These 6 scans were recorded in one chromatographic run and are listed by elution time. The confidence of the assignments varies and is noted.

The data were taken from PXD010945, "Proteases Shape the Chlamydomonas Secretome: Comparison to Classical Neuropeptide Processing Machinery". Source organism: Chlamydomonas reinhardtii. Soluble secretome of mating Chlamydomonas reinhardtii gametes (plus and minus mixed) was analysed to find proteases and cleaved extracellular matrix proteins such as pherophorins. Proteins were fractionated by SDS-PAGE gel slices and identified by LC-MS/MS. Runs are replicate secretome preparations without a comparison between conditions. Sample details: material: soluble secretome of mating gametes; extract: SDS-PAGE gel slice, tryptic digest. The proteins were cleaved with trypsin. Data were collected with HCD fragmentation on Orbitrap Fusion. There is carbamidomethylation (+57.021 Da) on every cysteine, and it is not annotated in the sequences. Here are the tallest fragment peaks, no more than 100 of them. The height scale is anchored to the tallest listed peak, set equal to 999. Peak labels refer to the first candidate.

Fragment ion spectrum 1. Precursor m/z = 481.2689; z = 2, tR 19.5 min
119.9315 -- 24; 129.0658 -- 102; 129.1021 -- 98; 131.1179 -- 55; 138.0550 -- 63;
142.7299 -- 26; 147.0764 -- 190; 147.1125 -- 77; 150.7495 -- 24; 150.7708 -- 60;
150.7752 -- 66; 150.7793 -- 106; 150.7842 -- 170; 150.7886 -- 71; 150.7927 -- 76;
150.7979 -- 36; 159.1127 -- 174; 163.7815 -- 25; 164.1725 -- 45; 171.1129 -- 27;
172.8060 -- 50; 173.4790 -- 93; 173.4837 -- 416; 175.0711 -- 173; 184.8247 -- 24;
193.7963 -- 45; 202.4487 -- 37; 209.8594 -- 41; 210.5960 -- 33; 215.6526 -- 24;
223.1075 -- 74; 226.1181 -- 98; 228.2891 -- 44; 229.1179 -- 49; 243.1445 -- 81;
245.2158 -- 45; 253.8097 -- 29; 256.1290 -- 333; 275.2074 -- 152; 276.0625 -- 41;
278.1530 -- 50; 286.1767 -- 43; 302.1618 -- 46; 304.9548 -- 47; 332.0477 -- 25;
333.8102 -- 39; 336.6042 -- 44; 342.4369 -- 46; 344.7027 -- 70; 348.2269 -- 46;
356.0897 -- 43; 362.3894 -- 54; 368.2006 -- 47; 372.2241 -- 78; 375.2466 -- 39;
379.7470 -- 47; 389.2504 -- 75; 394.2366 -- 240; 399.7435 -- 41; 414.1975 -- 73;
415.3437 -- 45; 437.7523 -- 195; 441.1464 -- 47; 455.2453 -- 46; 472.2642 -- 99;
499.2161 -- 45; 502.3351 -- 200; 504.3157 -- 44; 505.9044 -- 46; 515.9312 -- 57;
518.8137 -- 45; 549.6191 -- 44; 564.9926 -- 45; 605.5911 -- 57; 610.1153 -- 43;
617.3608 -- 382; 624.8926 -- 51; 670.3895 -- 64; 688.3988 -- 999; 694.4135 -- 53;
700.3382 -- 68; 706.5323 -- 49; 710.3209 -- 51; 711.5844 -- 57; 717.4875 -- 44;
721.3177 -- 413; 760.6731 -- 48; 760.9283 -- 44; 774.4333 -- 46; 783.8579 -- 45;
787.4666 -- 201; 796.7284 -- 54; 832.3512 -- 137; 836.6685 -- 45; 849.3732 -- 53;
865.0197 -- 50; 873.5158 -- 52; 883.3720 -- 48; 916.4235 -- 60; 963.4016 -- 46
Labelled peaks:
147.1125  y1 +K
275.2074  y2 +K
389.2504  y3 +N
502.3351  y4 +L
617.3608  y5 +D
688.3988  y6 +A
344.7027  y6 2+
787.4666  y7 +V
394.2366  y7 2+
437.7523  y8 2+ +S
175.0711  b2 +SS
129.1021  y1-H2O
372.2241  y3-NH3
670.3895  y6-H2O
256.1290  b3-H2O
147.0764  a2
472.2642  prec-H2O 2+
171.1129  int(VA)
229.1179  int(DL)
243.1445  int(NK)
414.1975  int(ADLN)
Potential peptides:
1. SSVADLNKK (firm, 99%)

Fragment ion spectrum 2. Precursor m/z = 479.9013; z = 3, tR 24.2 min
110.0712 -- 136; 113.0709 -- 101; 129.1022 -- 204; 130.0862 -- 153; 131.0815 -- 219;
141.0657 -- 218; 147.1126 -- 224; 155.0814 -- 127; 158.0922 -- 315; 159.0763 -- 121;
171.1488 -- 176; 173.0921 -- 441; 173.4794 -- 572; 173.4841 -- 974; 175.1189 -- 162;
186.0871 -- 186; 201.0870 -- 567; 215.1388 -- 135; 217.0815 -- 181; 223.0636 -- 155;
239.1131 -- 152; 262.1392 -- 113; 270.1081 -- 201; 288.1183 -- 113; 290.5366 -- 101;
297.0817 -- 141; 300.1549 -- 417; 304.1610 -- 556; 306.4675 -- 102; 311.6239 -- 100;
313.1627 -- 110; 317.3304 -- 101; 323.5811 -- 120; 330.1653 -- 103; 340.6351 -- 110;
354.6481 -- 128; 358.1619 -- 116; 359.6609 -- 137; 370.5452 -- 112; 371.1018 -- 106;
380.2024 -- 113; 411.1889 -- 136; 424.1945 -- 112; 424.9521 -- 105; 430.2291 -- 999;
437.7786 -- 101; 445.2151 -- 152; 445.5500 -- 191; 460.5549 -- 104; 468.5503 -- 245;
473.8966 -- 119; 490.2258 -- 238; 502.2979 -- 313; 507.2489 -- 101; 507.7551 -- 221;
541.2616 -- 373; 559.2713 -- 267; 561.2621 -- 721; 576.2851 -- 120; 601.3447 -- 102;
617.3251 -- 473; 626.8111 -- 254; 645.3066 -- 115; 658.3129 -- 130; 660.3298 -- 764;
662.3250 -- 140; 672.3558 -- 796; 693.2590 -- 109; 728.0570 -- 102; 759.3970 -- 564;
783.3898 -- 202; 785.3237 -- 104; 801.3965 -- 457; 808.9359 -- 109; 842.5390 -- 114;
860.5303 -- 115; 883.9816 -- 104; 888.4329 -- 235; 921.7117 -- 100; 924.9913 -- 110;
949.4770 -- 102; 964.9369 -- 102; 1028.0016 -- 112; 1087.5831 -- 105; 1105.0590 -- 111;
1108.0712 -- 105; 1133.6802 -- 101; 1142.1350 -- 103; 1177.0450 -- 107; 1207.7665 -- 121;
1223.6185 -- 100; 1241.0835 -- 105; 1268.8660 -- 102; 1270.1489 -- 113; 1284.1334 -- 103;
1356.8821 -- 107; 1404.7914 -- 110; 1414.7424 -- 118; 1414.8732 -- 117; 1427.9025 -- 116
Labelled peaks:
147.1126  y1 +K
502.2979  y5
617.3251  y6 +N[+0.9840]
507.7551  y9 2+ +HM[+15.9949]I
576.2851  y10 2+ +H
626.8111  y11 2+ +T
662.3250  y12 2+ +A
186.0871  b2 +NA
424.1945  b4 +TH
354.6481  b6 2+ +HM[+15.9949]
411.1889  b7 2+ +I
129.1022  y1-H2O
130.0862  y1-NH3
270.1081  b3-NH3
158.0922  a2
473.8966  prec-H2O 3+
110.0712  imm(H)
Potential peptides:
1. NATHHM[+15.9949]IN[+0.9840]GANLK (firm, 99%)

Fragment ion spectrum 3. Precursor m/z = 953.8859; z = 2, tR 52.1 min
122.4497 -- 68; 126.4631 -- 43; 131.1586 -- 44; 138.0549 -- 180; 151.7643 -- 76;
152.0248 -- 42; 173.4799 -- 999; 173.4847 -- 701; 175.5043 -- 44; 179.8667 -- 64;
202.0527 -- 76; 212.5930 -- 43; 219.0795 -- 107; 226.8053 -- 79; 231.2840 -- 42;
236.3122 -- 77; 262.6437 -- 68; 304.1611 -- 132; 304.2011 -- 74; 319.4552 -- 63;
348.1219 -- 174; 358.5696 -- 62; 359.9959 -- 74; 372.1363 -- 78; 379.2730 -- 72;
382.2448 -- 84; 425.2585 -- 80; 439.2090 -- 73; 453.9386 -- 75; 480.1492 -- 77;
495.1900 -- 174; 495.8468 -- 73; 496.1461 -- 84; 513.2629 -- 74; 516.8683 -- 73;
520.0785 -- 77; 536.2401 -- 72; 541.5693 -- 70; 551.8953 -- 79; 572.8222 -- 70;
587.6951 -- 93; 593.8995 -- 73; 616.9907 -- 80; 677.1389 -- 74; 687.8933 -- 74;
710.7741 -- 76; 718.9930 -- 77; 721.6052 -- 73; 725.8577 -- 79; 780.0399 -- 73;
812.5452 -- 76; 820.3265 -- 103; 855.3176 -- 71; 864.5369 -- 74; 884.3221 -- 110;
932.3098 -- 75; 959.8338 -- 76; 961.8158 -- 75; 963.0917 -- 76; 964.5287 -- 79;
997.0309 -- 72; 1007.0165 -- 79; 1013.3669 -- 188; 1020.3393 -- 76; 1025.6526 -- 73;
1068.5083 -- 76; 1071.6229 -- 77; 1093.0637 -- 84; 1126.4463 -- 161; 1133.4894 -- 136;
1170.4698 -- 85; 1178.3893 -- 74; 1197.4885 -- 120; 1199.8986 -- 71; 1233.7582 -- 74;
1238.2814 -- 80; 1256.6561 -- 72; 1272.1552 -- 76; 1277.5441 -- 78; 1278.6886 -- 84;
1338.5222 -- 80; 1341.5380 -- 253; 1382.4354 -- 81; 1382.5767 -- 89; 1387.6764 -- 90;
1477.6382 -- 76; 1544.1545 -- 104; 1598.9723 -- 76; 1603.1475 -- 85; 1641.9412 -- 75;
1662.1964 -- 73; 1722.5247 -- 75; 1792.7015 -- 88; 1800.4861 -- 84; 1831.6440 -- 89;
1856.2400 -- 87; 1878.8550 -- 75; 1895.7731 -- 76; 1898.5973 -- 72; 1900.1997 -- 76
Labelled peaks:
304.1611  y2 +ER
884.3221  y7
1013.3669  y8 +E
1126.4463  y9 +I
1197.4885  y10 +A
1341.5380  y12 +GS
219.0795  b2 +AM[+15.9949]
348.1219  b3 +E
495.1900  b4 +F
Potential peptides:
1. AM[+15.9949]EFAGSAIEGMNM[+31.9898]DER (speculative, 20%)
2. AM[+15.9949]EFAGSAIEGM[+31.9898]NMDER (speculative, 20%)
These differ only in where the modification sits.

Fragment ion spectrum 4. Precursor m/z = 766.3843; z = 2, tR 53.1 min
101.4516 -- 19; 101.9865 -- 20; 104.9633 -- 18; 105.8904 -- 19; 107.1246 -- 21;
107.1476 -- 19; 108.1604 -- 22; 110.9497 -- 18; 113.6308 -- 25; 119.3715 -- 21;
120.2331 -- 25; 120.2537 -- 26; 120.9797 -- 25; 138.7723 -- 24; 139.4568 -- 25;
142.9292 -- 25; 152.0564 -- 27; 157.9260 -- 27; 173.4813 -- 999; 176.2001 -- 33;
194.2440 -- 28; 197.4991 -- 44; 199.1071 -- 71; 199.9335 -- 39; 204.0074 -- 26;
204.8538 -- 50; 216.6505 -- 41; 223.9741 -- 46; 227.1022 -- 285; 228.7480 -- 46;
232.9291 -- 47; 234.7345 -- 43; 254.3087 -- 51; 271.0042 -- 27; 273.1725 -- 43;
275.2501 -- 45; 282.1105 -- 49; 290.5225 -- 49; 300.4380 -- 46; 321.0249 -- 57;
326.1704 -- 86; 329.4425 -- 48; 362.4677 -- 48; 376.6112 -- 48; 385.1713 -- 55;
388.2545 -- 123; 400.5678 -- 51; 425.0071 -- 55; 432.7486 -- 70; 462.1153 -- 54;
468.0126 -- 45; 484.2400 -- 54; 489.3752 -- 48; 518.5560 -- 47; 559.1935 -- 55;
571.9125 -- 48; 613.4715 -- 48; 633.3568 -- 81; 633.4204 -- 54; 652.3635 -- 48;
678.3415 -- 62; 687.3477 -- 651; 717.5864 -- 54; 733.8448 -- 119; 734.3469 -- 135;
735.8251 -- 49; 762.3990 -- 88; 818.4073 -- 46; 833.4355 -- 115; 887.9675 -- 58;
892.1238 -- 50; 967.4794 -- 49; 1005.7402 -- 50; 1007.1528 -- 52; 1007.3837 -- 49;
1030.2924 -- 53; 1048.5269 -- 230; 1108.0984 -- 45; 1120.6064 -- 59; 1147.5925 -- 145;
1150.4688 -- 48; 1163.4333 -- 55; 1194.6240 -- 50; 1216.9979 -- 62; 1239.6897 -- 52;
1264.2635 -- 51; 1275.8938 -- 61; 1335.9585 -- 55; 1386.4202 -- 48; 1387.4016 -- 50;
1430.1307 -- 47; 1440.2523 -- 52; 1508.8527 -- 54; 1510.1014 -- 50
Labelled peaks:
388.2545  y4
633.3568  y7 +SSA
762.3990  y8 +E
833.4355  y9 +A
1048.5269  y11 +SQ
1147.5925  y12 +V
687.3477  y14 2+ +PE
385.1713  b4
484.2400  b5 +V
678.3415  y14-H2O 2+
326.1704  int(PEV)
Potential peptides:
1. SAPEVSQAESSAGALK (good, 90%)

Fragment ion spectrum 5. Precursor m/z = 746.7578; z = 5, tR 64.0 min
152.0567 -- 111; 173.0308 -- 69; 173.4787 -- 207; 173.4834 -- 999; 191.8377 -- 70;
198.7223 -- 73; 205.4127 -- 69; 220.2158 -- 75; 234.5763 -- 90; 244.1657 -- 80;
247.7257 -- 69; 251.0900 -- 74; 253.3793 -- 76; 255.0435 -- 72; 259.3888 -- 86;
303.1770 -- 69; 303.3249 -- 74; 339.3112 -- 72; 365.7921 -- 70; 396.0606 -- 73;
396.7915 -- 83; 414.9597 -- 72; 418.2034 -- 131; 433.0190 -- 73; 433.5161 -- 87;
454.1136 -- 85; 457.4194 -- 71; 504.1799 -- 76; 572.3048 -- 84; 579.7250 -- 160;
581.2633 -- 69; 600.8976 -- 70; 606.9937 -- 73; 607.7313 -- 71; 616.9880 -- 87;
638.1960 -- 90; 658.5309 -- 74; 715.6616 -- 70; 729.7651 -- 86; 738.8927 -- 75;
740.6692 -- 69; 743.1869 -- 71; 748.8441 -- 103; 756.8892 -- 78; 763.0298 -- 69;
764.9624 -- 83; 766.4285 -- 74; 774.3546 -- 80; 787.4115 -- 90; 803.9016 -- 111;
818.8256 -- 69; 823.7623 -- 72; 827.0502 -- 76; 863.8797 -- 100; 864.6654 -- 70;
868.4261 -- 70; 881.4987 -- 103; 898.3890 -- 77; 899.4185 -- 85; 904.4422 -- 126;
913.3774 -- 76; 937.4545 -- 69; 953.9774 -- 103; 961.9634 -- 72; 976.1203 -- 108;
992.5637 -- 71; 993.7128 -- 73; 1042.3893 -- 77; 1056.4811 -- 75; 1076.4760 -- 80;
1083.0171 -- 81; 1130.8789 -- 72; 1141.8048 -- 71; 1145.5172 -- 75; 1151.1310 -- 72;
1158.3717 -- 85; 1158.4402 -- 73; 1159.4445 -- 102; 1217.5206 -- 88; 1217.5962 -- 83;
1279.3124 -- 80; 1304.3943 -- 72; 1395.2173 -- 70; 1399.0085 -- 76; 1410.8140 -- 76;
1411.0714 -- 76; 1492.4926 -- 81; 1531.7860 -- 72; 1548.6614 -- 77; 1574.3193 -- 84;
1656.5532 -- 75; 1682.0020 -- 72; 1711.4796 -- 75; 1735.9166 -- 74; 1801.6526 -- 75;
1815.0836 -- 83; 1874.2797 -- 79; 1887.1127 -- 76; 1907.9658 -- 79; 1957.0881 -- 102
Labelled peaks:
303.1770  y3 +AGR
418.2034  y4 +D
787.4115  y7 +QQL
748.8441  y16 2+
881.4987  b7
803.9016  b14 2+
868.4261  b15 2+ +E
899.4185  y8-NH3
Potential peptides:
1. LRPLYTHPNANVDDEAVVGN[+0.9840]GHGGGGGGTEQQLDAGR (speculative, 25%)
2. LRPLYTHPNAN[+0.9840]VDDEAVVGNGHGGGGGGTEQQLDAGR (speculative, 20%)
3. LRPLYTHPN[+0.9840]ANVDDEAVVGNGHGGGGGGTEQQLDAGR (speculative, 15%)

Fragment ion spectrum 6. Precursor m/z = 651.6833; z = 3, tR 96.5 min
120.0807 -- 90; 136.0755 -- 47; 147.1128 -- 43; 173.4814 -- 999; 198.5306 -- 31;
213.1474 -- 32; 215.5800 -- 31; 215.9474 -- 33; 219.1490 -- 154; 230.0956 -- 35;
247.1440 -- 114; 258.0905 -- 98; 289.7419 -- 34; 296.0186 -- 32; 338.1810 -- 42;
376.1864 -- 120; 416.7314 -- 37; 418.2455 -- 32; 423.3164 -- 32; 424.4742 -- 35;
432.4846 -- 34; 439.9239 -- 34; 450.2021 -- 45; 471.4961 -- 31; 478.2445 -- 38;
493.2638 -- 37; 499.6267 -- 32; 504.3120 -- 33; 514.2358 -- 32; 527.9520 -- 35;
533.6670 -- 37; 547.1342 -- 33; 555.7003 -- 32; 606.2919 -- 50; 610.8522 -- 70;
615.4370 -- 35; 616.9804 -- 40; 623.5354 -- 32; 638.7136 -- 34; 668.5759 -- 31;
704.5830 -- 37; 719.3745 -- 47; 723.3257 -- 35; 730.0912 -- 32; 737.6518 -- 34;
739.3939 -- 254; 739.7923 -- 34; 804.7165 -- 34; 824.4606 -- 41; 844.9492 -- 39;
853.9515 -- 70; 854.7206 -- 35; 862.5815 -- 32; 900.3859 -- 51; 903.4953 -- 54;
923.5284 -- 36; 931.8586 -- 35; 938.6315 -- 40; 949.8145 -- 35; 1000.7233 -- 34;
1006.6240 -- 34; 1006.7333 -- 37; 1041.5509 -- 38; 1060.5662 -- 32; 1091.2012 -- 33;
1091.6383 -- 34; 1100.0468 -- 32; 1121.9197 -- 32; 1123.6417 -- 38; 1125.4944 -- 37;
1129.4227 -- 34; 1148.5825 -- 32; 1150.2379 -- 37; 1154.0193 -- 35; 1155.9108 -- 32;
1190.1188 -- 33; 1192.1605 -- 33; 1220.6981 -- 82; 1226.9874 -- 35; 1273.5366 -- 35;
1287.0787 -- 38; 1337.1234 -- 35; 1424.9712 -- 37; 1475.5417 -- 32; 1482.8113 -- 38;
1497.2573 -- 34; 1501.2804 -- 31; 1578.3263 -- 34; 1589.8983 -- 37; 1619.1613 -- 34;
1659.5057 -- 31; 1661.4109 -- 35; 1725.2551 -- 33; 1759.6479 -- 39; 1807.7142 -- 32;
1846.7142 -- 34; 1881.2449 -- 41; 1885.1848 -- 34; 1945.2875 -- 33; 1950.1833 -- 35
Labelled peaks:
147.1128  y1 +K
824.4606  y8
923.5284  y9 +V
1123.6417  y11 +SI
1220.6981  y12 +P
610.8522  y12 2+
739.3939  y14 2+ +PC
247.1440  b2 +FV
376.1864  b3 +E
219.1490  a2
120.0807  imm(F)
Potential peptides:
1. FVEVPCPSIVHAGDAIIK as its M+1 isotope (good, 90%)